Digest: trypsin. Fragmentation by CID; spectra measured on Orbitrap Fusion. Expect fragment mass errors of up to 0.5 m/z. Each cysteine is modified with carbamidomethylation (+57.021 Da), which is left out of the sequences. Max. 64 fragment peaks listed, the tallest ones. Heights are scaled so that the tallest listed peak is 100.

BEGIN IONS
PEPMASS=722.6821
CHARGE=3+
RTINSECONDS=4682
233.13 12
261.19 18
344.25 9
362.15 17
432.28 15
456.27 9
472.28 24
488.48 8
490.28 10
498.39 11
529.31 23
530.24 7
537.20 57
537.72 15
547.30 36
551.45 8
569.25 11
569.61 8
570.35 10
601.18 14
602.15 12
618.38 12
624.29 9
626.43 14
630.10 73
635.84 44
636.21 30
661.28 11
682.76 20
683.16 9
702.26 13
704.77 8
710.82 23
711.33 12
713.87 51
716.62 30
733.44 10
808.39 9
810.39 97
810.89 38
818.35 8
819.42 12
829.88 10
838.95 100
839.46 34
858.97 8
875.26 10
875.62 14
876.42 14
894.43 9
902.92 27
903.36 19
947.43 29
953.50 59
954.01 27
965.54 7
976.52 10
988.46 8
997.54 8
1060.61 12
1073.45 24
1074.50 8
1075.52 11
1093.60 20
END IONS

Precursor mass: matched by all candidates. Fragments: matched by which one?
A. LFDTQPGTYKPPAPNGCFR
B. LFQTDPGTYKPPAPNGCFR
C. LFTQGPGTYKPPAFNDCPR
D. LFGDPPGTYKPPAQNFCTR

LFTQGPGTYKPPAFNDCPR, option C. Compare the matched b and y ions: 4 for A, 6 for B, 20 for C and 4 for D.

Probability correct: 99%
Assignments: 233.13 [a2], 261.19 [b2], 344.25 [b3-H2O], 362.15 [b3], 432.28 [y3], 472.28 [b4-H2O], 490.28 [b4], 529.31 [b5-H2O or y4-H2O], 537.20 [y9 2+], 601.18 [y10 2+], 636.21 [y17 3+], 661.28 [y5], 682.76 [y11 2+], 716.62 [prec-H2O 3+], 733.44 [y12 2+], 808.39 [y6], 810.39 [y14 2+ or b15 2+], 838.95 [y15 2+], 858.97 [b16-H2O 2+], 902.92 [y16 2+], 953.50 [y17 2+], 965.54 [b9], 976.52 [y8], 1073.45 [y9], 1074.50 [y9 iso1], 1093.60 [b10]